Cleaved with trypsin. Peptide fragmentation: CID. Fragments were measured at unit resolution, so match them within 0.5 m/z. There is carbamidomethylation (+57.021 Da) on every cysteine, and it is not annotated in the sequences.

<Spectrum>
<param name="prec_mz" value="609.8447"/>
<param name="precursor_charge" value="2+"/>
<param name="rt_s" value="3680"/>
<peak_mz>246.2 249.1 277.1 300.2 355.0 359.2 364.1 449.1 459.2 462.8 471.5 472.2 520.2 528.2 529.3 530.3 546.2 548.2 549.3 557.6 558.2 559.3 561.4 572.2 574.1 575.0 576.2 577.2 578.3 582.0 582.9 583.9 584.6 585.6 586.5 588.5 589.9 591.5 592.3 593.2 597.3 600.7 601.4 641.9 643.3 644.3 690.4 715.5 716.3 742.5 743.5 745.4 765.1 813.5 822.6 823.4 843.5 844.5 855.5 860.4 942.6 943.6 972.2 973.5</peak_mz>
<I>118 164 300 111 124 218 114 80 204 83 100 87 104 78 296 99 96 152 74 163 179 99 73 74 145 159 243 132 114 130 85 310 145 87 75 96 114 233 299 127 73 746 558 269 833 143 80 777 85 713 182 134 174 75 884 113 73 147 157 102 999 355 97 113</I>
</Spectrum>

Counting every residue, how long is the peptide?
Peptide length = 11 residues.

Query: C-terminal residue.
The residue is arginine (R).

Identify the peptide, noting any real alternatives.
1) FESLVNGLIAR, 0.99

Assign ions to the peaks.
246.2 (y2); 249.1 (a2); 277.1 (b2); 359.2 (y3); 364.1 (b3); 449.1 (a4); 459.2 (b4-H2O); 472.2 (y4); 529.3 (y5); 530.3 (y5 M+1); 558.2 (b5-H2O); 576.2 (b5); 600.7 (precursor-H2O++); 643.3 (y6); 644.3 (y6 M+1); 690.4 (b6); 742.5 (y7); 743.5 (y7 M+1); 843.5 (b8-NH3); 855.5 (y8); 860.4 (b8); 942.6 (y9); 943.6 (y9 M+1); 973.5 (b9)